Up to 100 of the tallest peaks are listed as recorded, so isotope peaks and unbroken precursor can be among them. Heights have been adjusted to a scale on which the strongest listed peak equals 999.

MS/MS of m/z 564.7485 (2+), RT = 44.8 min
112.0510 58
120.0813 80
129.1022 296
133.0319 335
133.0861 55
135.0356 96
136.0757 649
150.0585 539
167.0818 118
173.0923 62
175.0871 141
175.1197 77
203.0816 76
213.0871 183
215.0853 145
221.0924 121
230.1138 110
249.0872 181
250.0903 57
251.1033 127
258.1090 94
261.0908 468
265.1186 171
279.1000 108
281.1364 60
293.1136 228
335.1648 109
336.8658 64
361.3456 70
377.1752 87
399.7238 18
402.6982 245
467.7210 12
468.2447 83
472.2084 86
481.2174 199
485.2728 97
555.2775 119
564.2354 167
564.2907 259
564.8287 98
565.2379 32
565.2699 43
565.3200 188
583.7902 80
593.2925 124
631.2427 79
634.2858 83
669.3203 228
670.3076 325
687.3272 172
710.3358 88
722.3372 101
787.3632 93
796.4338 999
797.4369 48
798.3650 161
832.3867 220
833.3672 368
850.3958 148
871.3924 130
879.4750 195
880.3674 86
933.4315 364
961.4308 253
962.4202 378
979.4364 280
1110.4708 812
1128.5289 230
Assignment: QEKVSDYEM 0.99
Elemental formula: C47H73N11O19S; Theoretical neutral mass: 1127.4805 Da; Mass error: +1.7 ppm; Backbone bonds with an ion: 5 of 8; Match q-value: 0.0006; Protein match: Proliferating cell nuclear antigen (PCNA, P12004); Protein positions: 108-116; Protein's organism: Homo sapiens
Peak identities: immonium Y 136.0757, y1 150.0585, a2 230.1138, b2 258.1090, y2-H2O 261.0908, internal YE-CO 265.1186, y2 279.1000, internal YE 293.1136, b6-H2O++ 335.1648, b4-NH3 468.2447, b8-H2O++ 481.2174, b4 485.2728, b5-NH3 555.2775, b6-H2O 669.3203, b6-NH3 670.3076, b6 687.3272, b7-H2O 832.3867, b7-NH3 833.3672, b7 850.3958, y7 871.3924, b8-H2O 961.4308, b8-NH3 962.4202, b8 979.4364

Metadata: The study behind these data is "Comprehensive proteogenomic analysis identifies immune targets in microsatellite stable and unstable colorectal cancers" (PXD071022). The sample analysed here came from Homo sapiens. No protease step here; the peptides were measured undigested. MS instrument: Orbitrap Ascend.